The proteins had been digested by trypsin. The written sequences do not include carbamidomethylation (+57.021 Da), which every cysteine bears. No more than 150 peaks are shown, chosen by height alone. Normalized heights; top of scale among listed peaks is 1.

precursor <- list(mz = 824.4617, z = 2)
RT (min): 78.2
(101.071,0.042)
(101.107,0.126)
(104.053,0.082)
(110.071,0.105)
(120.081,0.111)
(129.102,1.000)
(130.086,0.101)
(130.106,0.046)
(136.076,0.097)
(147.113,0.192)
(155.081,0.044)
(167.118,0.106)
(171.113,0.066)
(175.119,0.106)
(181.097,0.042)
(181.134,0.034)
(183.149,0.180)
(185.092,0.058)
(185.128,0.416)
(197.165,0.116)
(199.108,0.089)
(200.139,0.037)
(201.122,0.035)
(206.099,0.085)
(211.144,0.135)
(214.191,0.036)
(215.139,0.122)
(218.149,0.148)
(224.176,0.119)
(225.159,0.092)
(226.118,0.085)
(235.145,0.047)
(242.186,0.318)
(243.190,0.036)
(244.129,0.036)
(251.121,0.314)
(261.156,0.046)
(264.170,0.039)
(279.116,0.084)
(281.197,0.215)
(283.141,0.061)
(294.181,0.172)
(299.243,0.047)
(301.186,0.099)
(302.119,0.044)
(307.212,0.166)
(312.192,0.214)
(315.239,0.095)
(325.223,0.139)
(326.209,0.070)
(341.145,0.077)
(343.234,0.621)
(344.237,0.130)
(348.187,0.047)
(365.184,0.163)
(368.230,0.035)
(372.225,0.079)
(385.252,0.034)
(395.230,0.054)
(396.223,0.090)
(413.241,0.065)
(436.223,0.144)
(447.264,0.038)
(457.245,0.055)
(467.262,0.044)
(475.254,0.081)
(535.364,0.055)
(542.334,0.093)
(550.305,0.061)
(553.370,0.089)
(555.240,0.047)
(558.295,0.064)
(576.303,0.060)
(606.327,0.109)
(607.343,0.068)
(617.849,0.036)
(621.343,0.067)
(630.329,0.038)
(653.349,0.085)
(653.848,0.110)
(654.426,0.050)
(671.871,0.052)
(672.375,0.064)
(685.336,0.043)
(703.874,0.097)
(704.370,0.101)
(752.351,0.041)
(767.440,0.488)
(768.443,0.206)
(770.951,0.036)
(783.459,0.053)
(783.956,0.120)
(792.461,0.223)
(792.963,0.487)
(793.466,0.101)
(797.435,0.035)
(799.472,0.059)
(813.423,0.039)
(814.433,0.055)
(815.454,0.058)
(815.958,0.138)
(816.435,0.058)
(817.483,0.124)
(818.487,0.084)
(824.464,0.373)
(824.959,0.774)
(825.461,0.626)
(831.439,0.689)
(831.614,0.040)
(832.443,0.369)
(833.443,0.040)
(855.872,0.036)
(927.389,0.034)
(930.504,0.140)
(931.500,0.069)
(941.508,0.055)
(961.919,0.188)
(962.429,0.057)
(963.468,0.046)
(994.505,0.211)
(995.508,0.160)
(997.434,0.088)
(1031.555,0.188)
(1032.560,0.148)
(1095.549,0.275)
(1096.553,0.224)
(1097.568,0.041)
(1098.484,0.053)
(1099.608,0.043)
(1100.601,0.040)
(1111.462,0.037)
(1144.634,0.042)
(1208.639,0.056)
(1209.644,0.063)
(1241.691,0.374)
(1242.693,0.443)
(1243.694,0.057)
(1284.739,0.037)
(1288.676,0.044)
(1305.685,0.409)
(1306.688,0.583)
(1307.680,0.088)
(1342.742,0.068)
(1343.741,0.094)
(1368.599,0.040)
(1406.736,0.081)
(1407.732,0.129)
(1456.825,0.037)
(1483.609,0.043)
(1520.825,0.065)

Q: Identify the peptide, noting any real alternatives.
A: KLTPITYPQGLAM[Oxidation]AK
Est. probability: 99%

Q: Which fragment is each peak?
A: 101.071 = imm Q, 101.107 = a1, 104.053 = imm M, 129.102 = y1-18, 130.086 = y1-17, 130.106 = y1-18 iso1, 136.076 = imm Y, 147.113 = y1, 200.139 = y2-18, 201.122 = y2-17, 214.191 = a2, 218.149 = y2, 224.176 = b2-18, 225.159 = b2-17, 242.186 = b2, 243.190 = b2 iso1, 283.141 = int. PQG, 294.181 = int. LTP-18, 301.186 = y3-64, 312.192 = int. LTP, 315.239 = a3, 325.223 = b3-18, 326.209 = b3-17, 343.234 = b3, 344.237 = b3 iso1, 365.184 = y3, 372.225 = y4-64, 396.223 = int. PQGL, 413.241 = int. TPIT, 436.223 = y4, 467.262 = int. PQGLA, 475.254 = int. PITY, 535.364 = b5-18, 550.305 = b10^2+, 553.370 = b5, 606.327 = y6, 621.343 = y12-64^2+, 653.349 = y12^2+, 653.848 = y12^2+ iso1, 671.871 = y13-64^2+, 672.375 = y13-64^2+ iso1, 703.874 = y13^2+, 704.370 = y13^2+ iso1, 767.440 = y8-64, 768.443 = y8-64 iso1, 792.461 = prec-64^2+, 799.472 = b7-18, 815.454 = prec-18^2+, 817.483 = b7, 818.487 = b7 iso1, 824.464 = prec^2+, 831.439 = y8, 832.443 = y8 iso1, 833.443 = y8 iso2, 930.504 = y9-64, 931.500 = y9-64 iso1, 994.505 = y9, 995.508 = y9 iso1, 1031.555 = y10-64, 1032.560 = y10-64 iso1, 1095.549 = y10, 1096.553 = y10 iso1, 1099.608 = b10, 1144.634 = y11-64, 1208.639 = y11, 1209.644 = y11 iso1, 1241.691 = y12-64, 1242.693 = y12-64 iso1, 1243.694 = y12-64 iso2, 1305.685 = y12, 1306.688 = y12 iso1, 1307.680 = y12 iso2, 1342.742 = y13-64, 1343.741 = y13-64 iso1, 1406.736 = y13, 1407.732 = y13 iso1

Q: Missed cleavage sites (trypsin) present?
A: Missed sites: 1, after K1.

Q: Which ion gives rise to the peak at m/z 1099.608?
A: m/z 1099.608 corresponds to b10, i.e. the first 10 residues (KLTPITYPQG), charge 1+.